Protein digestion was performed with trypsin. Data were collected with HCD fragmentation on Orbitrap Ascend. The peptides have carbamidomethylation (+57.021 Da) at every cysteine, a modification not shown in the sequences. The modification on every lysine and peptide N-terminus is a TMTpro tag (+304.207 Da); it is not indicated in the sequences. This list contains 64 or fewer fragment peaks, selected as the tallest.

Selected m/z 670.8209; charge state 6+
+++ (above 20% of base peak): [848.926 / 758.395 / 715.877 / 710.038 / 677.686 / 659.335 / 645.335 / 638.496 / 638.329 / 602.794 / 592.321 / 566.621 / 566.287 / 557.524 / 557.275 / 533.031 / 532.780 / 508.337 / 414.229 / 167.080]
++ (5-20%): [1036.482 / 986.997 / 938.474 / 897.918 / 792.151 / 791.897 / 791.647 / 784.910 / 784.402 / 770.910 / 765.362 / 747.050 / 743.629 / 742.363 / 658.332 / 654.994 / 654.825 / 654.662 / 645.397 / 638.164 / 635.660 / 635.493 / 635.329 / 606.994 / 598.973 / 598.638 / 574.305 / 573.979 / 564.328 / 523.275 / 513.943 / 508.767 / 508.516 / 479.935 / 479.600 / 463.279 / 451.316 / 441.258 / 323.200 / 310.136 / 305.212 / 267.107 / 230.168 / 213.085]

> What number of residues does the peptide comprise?
It has 27 residues.

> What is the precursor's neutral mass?
Computed: 4018.882 Da. Method: (m/z − 1.00728) × 6.

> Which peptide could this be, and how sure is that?
TGEPS[Phospho]PPHDILHEPPDVVS[Phospho]DDEKDHGK
Certainty: near certain, 99%

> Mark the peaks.
cleaved tag (305.212), internal PPD (310.136), y3^2+ (323.200), y6^3+ (441.258), y1 (451.316), b2 (463.279), y7^3+ (479.600), y7^3+ isotope (479.935), y2 (508.337), a3 (564.328), b3-H2O (574.305), b3 (592.321), b9-H3PO4^2+ (602.794), y3 (645.397), b10-H3PO4^2+ (659.335), b11-H3PO4^2+ (715.877), b5-H3PO4 (758.395), b12-H3PO4^2+ (784.402), b12-H3PO4^2+ isotope (784.910), b13-H3PO4^2+ (848.926), b13^2+ (897.918)

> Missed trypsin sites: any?
It contains 1, located after K23.

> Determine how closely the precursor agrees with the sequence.
Since the calculated m/z is 670.8268, the error works out to -8.8 ppm.

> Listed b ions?
b2, b3 and b13.